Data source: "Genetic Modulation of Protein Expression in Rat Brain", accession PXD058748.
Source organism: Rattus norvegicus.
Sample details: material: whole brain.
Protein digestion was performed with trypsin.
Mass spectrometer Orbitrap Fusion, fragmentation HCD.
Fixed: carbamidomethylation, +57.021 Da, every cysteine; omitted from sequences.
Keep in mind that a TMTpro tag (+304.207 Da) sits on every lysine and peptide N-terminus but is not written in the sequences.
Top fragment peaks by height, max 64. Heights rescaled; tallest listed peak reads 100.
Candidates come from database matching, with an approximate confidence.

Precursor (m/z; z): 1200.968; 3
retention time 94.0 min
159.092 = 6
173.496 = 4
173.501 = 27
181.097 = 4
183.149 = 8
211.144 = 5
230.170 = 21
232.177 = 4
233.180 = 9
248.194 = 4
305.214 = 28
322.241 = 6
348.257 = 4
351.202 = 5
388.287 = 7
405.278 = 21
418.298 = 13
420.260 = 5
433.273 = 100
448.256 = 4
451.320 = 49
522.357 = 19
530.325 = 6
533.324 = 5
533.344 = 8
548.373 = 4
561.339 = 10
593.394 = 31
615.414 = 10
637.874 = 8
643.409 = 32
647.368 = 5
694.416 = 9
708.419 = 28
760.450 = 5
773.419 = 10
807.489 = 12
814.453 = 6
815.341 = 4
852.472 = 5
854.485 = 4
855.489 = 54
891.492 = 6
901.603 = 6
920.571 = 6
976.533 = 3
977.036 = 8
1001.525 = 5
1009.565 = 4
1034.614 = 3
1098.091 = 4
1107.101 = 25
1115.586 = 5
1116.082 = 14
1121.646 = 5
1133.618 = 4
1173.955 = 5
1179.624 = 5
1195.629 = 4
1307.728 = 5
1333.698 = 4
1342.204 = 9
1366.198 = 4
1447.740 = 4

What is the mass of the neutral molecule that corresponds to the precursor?
It is 3599.882 Da, since (m/z − 1.00728) × 3 gives that value.

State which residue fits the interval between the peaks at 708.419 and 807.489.
With a residue mass of 99.068, valine (V) matches the gap of 99.070.

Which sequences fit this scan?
{"QPIPDPGLM(+15.99)PLPDTASDLDWSNLVDAAK": "99%"}

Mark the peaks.
imm W 159.092 | int. PI-CO 183.149 | int. PI 211.144 | tag ion 305.214 | a1 405.278 | b1 433.273 | y1 451.320 | y2 522.357 | b2 530.325 | y3 593.394 | a3 615.414 | b3 643.409 | y4 708.419 | y5 807.489 | b5 855.489 | y6 920.571 | b7 1009.565 | y7 1034.614 | y8 1121.646 | prec-CH4SO³⁺ 1179.624 | y9 1307.728

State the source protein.
Signal-induced proliferation-associated 1-like protein 1 (Sipa1l1, O35412), residues 1678 to 1705; number of other genes with the same peptide: 1.